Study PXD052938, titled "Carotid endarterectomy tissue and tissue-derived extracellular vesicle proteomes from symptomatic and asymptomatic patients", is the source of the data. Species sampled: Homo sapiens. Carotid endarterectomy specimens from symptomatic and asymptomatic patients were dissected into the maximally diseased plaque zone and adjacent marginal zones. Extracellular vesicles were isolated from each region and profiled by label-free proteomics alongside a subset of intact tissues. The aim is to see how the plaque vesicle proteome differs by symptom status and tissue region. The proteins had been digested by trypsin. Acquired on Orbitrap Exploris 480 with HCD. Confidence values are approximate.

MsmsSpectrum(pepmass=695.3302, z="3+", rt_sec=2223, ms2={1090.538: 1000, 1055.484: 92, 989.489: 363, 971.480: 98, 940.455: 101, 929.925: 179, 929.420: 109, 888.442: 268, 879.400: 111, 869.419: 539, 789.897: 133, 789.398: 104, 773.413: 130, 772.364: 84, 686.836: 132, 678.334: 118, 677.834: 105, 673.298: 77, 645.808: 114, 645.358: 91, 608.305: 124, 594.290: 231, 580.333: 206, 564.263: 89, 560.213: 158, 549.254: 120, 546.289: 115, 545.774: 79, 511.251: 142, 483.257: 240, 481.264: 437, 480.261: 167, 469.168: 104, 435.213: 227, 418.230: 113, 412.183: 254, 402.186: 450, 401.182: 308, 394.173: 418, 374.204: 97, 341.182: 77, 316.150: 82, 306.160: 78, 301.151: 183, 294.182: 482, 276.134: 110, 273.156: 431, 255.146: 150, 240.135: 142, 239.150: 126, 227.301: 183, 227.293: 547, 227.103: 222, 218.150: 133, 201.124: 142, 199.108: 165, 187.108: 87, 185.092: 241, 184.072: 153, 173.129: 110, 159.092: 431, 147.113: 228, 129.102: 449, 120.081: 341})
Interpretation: QKPDGVFQEDAPVIHQEM[+15.9949] (medium, 65%); alternatively QKPDGVFQEDAPVIH[+15.9949]QEM (very low, 25%)
Protein match: Complement C3 (C3, P01024) | Neutral mass: 2082.969 Da
Fragment assignments under the best match:
120.081  b2-18^2+
239.150  b2-18
240.135  b2-17
435.213  y7^2+
560.213  y4
608.305  b6-17
673.298  y5
772.364  y6
869.419  y7
940.455  y8
1055.484  y9